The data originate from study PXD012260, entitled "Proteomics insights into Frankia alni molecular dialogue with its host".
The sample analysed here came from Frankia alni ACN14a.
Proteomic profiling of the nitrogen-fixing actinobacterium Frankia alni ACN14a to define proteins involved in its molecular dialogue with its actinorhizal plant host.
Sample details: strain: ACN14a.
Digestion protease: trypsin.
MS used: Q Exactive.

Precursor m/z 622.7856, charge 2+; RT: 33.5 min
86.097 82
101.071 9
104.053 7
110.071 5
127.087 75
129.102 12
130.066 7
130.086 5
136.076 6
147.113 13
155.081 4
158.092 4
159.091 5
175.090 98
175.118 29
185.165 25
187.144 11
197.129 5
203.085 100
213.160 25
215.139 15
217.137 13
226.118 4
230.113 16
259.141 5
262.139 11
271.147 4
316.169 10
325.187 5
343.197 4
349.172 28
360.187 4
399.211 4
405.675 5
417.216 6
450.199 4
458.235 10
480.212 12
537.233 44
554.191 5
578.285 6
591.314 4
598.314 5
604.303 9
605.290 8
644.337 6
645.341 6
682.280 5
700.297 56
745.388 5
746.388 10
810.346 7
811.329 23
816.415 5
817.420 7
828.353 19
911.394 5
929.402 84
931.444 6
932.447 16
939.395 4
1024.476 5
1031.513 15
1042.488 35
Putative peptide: AMITQYGMSDK
How sure: near certain
Lower-ranked matches: -
Elemental formula: C52H85N13O18S2 | Error: -0.8 ppm | Bond coverage: 9 of 10 | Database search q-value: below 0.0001 | Protein: ATP-dependent zinc metalloprotease FtsH (ftsH, Q0RBH5) | Residues: 506-516 | Species: Frankia alni | Measured neutral mass: 1243.557 Da
Ions assigned:
b_2 203.085
a_2 175.090
y_8 929.402
imm L/I 86.097
y_6 700.297
y_5 537.233
y_9 1042.488
y_3 349.172
y_7-NH3 811.329
y_7 828.353
int TQ 230.113
int IT 215.139
y_1 147.113
y_1-H2O 129.102
y_4 480.212
int IT-CO 187.144
y_2 262.139
b_3 316.169
imm Q 101.071
y_7-H2O 810.346
imm M 104.053
b_4 417.216
imm Y 136.076
y_8-H2O 911.394
int ITQ-H2O 325.187
y_1-NH3 130.086
int IT-H2O 197.129
y_7-H2O^2 405.675
y_9-H2O 1024.476
y_6-H2O 682.280
int TQYG 450.199
int ITQ 343.197